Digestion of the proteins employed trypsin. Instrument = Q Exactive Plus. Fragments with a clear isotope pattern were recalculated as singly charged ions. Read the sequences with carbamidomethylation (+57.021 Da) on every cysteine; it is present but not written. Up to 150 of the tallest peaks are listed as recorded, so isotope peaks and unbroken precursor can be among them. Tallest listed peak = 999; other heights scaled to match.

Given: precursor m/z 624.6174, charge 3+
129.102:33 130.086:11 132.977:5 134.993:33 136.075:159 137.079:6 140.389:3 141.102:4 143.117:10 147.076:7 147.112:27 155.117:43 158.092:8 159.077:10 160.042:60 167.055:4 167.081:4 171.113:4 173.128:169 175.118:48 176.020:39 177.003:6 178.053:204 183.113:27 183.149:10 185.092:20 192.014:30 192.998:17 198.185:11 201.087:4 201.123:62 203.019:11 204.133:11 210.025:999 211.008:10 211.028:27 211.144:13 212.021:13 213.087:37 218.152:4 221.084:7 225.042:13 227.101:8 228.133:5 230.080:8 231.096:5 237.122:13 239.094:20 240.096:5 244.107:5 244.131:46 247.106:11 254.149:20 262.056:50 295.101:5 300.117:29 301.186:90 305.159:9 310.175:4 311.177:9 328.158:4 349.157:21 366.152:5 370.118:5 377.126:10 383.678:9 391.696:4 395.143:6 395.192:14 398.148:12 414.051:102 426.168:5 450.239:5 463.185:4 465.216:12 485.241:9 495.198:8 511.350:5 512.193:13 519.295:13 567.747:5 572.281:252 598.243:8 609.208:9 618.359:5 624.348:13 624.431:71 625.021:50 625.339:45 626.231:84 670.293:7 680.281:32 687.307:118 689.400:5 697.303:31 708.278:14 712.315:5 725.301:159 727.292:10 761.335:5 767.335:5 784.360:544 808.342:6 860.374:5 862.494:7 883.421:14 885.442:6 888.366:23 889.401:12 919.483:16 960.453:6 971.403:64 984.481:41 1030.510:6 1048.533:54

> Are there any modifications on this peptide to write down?
None.

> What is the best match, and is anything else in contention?
  MEHNNVYTVPDSYFR, probability 0.99

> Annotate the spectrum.
175.118 (y1), 572.281 (y4), 687.307 (y5), 784.360 (y6), 883.421 (y7), 984.481 (y8), 398.148 (b3), 512.193 (b4), 626.231 (b5), 725.301 (b6), 888.366 (b7), 158.092 (y1-NH3), 305.159 (y2-NH3), 767.335 (y6-NH3), 383.678 (y6-H2O^2), 609.208 (b5-NH3), 708.278 (b6-NH3), 971.403 (b8-H2O), 598.243 (a5), 697.303 (a6), 860.374 (a7), 300.117 (int(PDS)), 328.158 (int(NNV)), 366.152 (int(HNN)), 465.216 (int(HNNV)), 136.075 (immonium Y), 137.079 (immonium Y M+1)

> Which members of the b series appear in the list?
b3, b4, b5, b6 and b7.

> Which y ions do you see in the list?
y1, y4, y5, y6, y7 and y8.

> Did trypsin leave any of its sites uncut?
No site was missed.